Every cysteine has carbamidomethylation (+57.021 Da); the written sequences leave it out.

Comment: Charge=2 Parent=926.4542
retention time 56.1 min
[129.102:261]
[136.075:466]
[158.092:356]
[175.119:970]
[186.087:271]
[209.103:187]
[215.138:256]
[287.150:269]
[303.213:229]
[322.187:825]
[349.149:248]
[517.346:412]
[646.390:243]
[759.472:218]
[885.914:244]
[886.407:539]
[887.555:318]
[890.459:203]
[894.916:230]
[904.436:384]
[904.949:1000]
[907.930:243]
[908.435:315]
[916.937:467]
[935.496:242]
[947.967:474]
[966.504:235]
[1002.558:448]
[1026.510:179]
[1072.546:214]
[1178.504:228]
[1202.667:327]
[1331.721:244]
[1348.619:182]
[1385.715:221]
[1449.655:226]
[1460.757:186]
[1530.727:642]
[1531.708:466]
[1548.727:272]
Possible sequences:
* FRVTGLYEGNTYEFR (0.99)
Mods: none
Molecular formula: C85H122N22O25
Mass error: -0.7 ppm
Intensity explained: 41%
Cleavages seen: 7 of 14
Protein: Titin (Ttn, A2ASS6)
Residues: 19551-19565
Order not fixed by the main ion series: F1-R2, G5-L6, Y7-E8, G9-E13
Fragment assignments: Imm-Y at 136.08, y1-NH3 at 158.09, y1 at 175.12, b2-NH3 at 287.15, y2 at 322.19, y7 at 886.41, b8 at 966.50, y9 at 1178.50, y11 at 1348.62, y12 at 1449.66, b13 at 1530.73, y13-NH3 at 1531.71, y13 at 1548.73

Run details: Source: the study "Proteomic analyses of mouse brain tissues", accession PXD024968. Organism(s): Mus musculus. Tissue proteins run briefly into an SDS-PAGE gel, single band excised, trypsin digested; label-free shotgun LC-MS/MS on a Q Exactive HF; Mascot search against mouse SwissProt. The proteins underwent trypsin digestion. Fragment spectra were generated by HCD and measured on Q Exactive HF.